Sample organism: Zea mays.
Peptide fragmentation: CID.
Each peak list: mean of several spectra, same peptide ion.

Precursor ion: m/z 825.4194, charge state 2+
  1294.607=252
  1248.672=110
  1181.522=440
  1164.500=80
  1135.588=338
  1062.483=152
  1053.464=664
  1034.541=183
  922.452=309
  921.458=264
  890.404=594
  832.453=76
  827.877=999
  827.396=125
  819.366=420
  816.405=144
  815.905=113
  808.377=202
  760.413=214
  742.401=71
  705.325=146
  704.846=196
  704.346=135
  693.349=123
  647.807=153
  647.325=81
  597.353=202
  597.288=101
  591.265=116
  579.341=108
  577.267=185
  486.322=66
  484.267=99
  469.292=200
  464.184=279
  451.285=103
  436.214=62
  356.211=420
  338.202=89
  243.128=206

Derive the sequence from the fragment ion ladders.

At charge 2+, a precursor m/z of 825.4194 gives a neutral mass of 1648.824 Da.

Reading from the C-terminal end, the y series starts at water plus a proton (19.018):
y ion 464.184: +445.166 = unidentified residues
y ion 577.267: +113.083 = L/I
y ion 705.325: +128.058 = Q
y ion 819.366: +114.041 = N
y ion 890.404: +71.038 = A
y ion 1053.464: +163.060 = Y
y ion 1181.522: +128.058 = Q
y ion 1294.607: +113.085 = L/I
The whole peptide (MH+) lies 355.22 above the last y ion, matching unidentified residues

Stepping through the b ions from the N-terminus, beginning from a proton (1.007):
b2 243.128: +242.121 = a gap consistent with E + L/I, or K + N, or N + Q
b3 356.211: +113.083 = L/I
b4 469.292: +113.081 = L/I
b5 597.353: +128.061 = Q
b6 760.413: +163.060 = Y

That gives [242.121 Da]LLQYANQL[445.166 Da]; these steps do not settle the rest. I and L are not distinguished.

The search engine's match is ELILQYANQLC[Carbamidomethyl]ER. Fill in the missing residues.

242.121 Da is EL, whose residues add up to 242.127.
445.166 Da is C[Carbamidomethyl]ER, whose residues add up to 445.174.
The whole peptide comes to 1648.824 Da, against 1648.824 measured.

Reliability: 99%
Peak assignments: 464.184 -> y3; 577.267 -> y4; 705.325 -> y5; 819.366 -> y6; 890.404 -> y7; 1053.464 -> y8; 1181.522 -> y9; 591.265 -> y9 2+; 1294.607 -> y10; 647.807 -> y10 2+; 704.346 -> y11 2+; 243.128 -> b2; 356.211 -> b3; 469.292 -> b4; 597.353 -> b5; 760.413 -> b6; 1164.500 -> y9-NH3; 338.202 -> b3-H2O; 451.285 -> b4-H2O; 579.341 -> b5-H2O; 742.401 -> b6-H2O; 816.405 -> p-H2O 2+; 704.846 -> y11 2+ isotope